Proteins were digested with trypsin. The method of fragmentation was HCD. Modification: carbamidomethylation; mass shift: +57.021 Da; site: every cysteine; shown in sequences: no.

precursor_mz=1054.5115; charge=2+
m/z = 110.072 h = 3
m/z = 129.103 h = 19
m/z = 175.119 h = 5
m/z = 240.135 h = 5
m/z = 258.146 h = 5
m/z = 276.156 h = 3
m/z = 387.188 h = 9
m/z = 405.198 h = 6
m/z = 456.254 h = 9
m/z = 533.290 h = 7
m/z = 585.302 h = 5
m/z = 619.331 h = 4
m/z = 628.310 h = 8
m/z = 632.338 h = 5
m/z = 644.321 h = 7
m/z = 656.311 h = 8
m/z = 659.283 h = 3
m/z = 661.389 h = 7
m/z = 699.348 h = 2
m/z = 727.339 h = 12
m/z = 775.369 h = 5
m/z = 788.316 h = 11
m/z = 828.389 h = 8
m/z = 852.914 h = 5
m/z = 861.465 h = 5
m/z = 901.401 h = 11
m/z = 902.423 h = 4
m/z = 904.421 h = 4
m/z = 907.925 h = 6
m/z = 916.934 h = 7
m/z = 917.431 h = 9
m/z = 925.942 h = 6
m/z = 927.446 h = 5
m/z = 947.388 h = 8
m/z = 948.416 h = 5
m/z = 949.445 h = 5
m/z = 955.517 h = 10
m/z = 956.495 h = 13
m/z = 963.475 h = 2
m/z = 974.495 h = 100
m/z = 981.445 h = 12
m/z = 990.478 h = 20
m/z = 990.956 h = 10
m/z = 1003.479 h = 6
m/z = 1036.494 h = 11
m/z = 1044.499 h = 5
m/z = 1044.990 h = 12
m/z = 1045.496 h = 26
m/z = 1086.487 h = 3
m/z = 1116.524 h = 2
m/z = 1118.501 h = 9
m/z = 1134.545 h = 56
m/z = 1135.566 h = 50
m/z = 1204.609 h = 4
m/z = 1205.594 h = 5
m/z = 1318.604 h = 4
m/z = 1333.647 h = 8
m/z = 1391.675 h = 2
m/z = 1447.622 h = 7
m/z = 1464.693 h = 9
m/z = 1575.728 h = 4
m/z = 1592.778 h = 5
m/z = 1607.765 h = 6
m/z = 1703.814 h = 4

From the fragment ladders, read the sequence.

With a charge of 2+, the precursor at m/z 1054.5115 amounts to 2107.008 Da as a neutral molecule.

Series: y; read from: C-terminus; start: water plus a proton (19.018):
y2 276.156: +257.138 = maybe E + K, or R + T; order not shown
y3 405.198: +129.042 = E
y4 533.290: +128.092 = K
y5 661.389: +128.099 = K
y7 861.465: +200.076 = maybe A + E; order not shown
y 1204.609: +343.144 = an unassigned stretch
y 1333.647: +129.038 = E
y 1464.693: +131.046 = M
y 1592.778: +128.085 = K
Taking the last y ion from MH+ leaves 515.24 = an unassigned stretch

b-ion series, N-terminus onward, starting at 1.007 (a proton):
b2 258.146: +257.139 = maybe E + K, or R + T; order not shown
b3 387.188: +129.042 = E
b5 644.321: +257.133 = maybe A + W, or E + K, or R + T; order not shown
b6 775.369: +131.048 = M
b7 904.421: +129.052 = E
b8 1003.479: +99.058 = V
b9 1118.501: +115.022 = D
b 1447.622: +329.121 = an unassigned stretch
b 1575.728: +128.106 = K
b 1703.814: +128.086 = K
How far from the last b ion to MH+ minus water? 386.19 = an unassigned stretch

Between the cleavages of b 387.188 and y 1592.778, by the precursor mass: 129.06 = E
Between the cleavages of b 1118.501 and y 861.465, by the precursor mass: 129.06 = E

These singly charged ions give only part of the sequence: [257.139 Da]EEKMEVDE[200.076 Da]KKE[257.138 Da].

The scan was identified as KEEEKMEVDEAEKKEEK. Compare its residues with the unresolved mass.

- KE: calculated 257.138, observed 257.139
- AE: calculated 200.080, observed 200.076
- EK: calculated 257.138, observed 257.138
Total: 2106.999 Da calculated, 2107.008 Da from the precursor.

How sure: 0.99
Labelled peaks: {"1045.496": "prec-H2O²⁺", "990.478": "y16²⁺", "129.103": "y1-H2O", "981.445": "b16²⁺", "387.188": "b3", "1464.693": "y12", "1118.501": "b9", "917.431": "y15-NH3²⁺", "1333.647": "y11", "644.321": "b5", "1447.622": "b12", "533.290": "y4", "661.389": "y5", "916.934": "b15²⁺", "1003.479": "b8", "405.198": "y3", "925.942": "y15²⁺", "907.925": "b15-H2O²⁺", "240.135": "b2-H2O", "1592.778": "y13", "861.465": "y7", "258.146": "b2", "852.914": "y14-NH3²⁺", "775.369": "b6", "1703.814": "b14", "1575.728": "b13", "904.421": "b7", "1204.609": "y10", "1318.604": "b11", "276.156": "y2"}